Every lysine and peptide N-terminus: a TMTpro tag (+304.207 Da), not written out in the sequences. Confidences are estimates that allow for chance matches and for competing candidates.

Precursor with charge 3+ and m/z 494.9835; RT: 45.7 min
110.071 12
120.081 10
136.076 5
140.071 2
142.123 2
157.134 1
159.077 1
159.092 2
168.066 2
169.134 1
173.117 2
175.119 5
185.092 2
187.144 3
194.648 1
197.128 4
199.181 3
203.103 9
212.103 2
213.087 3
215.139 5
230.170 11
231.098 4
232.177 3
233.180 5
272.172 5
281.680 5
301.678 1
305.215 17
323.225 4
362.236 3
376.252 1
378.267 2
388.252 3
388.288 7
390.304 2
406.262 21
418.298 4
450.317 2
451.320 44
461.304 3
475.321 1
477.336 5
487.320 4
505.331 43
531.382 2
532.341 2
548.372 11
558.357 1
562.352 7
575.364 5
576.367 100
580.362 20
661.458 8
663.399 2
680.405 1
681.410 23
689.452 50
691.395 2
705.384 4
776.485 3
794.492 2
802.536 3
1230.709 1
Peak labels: [(451.320, "y1"), (580.362, "y2"), (681.410, "y3"), (794.492, "y4"), (406.262, "b1"), (505.331, "b2"), (576.367, "b3"), (689.452, "b4"), (802.536, "b5"), (562.352, "y2-H2O"), (281.680, "y2-H2O++"), (663.399, "y3-H2O"), (776.485, "y4-H2O"), (487.320, "b2-H2O"), (558.357, "b3-H2O"), (378.267, "a1"), (477.336, "a2"), (548.372, "a3"), (661.458, "a4"), (187.144, "int. LT-CO"), (197.128, "int. LT-H2O"), (203.103, "int. TE-CO"), (213.087, "int. TE-H2O"), (215.139, "int. LT"), (231.098, "int. TE"), (305.215, "cleaved tag")]
Rank 1: TVALLTEK (99%)
Modifications: only the fixed ones; Formula: C55[13C]14H121N11[15N]4O19; Calculated mass: 1481.9314 Da; Intensity explained: 76%; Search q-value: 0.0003; Organism: Homo sapiens; Neutral mass: 1481.929 Da

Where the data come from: Species: Homo sapiens. The proteins underwent trypsin digestion. Fragmentation: HCD; instrument: Orbitrap Exploris 480.